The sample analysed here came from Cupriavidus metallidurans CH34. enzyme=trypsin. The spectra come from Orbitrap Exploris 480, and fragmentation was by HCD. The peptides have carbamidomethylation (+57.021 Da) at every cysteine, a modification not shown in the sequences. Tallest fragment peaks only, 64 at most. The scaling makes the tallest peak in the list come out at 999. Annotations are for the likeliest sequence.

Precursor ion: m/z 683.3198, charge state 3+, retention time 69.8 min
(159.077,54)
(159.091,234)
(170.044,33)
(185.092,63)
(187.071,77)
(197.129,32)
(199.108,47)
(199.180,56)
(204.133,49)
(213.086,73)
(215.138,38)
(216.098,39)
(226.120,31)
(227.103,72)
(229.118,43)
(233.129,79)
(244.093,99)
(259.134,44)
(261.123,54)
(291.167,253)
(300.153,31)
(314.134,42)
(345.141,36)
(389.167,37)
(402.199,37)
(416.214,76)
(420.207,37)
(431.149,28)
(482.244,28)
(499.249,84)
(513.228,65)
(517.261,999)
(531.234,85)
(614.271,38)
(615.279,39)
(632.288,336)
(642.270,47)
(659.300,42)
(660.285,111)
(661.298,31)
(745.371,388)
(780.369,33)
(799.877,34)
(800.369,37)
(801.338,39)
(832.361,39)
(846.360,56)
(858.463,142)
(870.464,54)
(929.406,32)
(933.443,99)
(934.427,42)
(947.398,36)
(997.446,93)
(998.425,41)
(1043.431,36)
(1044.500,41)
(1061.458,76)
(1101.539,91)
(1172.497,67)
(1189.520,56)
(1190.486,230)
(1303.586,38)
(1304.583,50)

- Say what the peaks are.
  517.261 [y5] | 745.371 [y7] | 632.288 [y6] | 291.167 [y3] | 159.091 [imm(W)] | 1190.486 [b11] | 858.463 [y8] | 660.285 [b6] | 244.093 [internal GGE] | 1101.539 [y11] | 531.234 [b5] | 499.249 [y5-H2O] | 187.071 [internal AD] | 1061.458 [b10] | 416.214 [b4] | 213.086 [internal DP] | 227.103 [internal PE] | 1172.497 [b11-H2O] | 513.228 [b5-H2O] | 185.092 [internal DP-CO] | 846.360 [b7] | 159.077 [internal TG] | 1304.583 [b12 iso1] | 204.133 [y2] | 642.270 [b6-H2O] | 199.108 [internal PE-CO] | 259.134 [y5 2+] | 229.118 [internal LD] | 314.134 [internal PES] | 1044.500 [y10] | 216.098 [internal TGG] | 1303.586 [b12] | 614.271 [y6-H2O] | 402.199 [y4-H2O] | 420.207 [y4] | 1043.431 [b10-H2O] | 947.398 [b8] | 345.141 [internal TGGE] | 929.406 [b8-H2O] | 300.153 [internal GEI]

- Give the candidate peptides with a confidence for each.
  #1 KTADN(+0.98)EWTGGEILDPESGK: 95%